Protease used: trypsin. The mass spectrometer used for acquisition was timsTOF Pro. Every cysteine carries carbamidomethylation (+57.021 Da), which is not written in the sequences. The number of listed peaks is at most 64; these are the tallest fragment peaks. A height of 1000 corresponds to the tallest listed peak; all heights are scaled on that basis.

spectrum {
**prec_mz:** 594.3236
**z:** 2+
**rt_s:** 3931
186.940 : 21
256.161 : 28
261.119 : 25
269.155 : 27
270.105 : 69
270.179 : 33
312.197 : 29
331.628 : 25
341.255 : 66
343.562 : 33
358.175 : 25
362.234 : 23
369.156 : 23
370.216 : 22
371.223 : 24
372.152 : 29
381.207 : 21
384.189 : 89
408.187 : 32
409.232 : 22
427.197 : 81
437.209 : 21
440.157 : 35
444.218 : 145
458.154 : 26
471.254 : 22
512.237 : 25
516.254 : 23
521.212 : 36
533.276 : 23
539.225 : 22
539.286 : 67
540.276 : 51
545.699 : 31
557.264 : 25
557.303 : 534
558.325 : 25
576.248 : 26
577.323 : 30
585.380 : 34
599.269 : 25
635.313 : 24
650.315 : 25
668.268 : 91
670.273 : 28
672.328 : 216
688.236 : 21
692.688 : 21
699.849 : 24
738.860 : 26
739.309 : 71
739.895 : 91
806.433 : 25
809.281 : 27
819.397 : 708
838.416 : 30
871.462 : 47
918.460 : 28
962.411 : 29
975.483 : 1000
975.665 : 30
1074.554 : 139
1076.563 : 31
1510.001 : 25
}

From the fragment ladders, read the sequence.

Precursor record: m/z 594.3236 | charge 2+ | neutral mass 1186.633 Da.

y series, reading in from the C-terminus, initial value water plus a proton (19.018):
y(n) 444.218: +425.200 = an open gap
y(n) 557.303: +113.085 = L/I
y(n) 672.328: +115.025 = D
y(n) 819.397: +147.069 = F
y(n) 918.460: +99.063 = V
y(n) 975.483: +57.023 = G
y(n) 1074.554: +99.071 = V
Delta (MH+ - last y): 113.09 = L/I

So far the sequence reads LVGVFDL[425.200], with masses in place of the unread parts. Any L could be I.

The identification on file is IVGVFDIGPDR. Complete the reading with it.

GPDR weighs 425.202, for the gap of 425.200.
Whole peptide: calculated 1186.635 Da, measured 1186.633.

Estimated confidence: 99%
What each peak is:
mz,ion
444.22,y4
557.30,y5
672.33,y6
819.40,y7
918.46,y8
975.48,y9
1074.55,y10
270.18,b3
427.20,y4-NH3
539.29,y5-H2O
540.28,y5-NH3
270.11,int. GPD